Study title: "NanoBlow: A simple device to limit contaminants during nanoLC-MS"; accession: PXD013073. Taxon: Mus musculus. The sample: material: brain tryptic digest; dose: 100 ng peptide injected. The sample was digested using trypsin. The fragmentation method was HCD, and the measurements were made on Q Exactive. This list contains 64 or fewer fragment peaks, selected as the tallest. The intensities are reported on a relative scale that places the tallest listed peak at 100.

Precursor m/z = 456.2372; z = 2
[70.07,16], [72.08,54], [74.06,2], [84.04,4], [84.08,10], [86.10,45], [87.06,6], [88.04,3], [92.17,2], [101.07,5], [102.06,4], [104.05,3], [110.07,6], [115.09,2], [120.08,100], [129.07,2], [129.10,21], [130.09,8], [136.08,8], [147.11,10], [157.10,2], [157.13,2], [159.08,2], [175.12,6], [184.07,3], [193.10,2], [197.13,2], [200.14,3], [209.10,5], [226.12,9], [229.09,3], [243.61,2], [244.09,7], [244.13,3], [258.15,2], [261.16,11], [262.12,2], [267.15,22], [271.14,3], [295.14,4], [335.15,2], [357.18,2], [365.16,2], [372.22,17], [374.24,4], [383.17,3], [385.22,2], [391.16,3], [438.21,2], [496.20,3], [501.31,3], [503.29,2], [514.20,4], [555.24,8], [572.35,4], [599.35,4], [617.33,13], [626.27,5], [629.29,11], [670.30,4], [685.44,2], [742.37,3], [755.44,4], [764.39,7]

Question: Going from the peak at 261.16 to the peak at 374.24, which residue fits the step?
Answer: That is a gap of 113.08, so it matches leucine or isoleucine (L/I) (residue mass 113.08).

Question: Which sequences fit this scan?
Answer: FFNEINK
Certainty: 0.99

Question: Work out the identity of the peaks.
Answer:
Imm-E-H2O 84.04
Imm-K-NH3 84.08
Imm-L/I 86.10
Imm-N 87.06
Imm-E 102.06
Imm-F 120.08
y1-H2O 129.10
y1-NH3 130.09
y1 147.11
NE internal 244.09
y2-NH3 244.13
y2 261.16
FN internal 262.12
a2 267.15
b2 295.14
NEI internal 357.18
y3 374.24
FNE internal 391.16
y4 503.29
y5 617.33
y6 764.39
Looks chimeric with: RLDEDLAGYC[Carbamidomethyl]R (3+, m/z 456.55): y1 175.12, y2 335.15, b3 385.22, y4 555.24, y5 626.27, b5 629.29, b6 742.37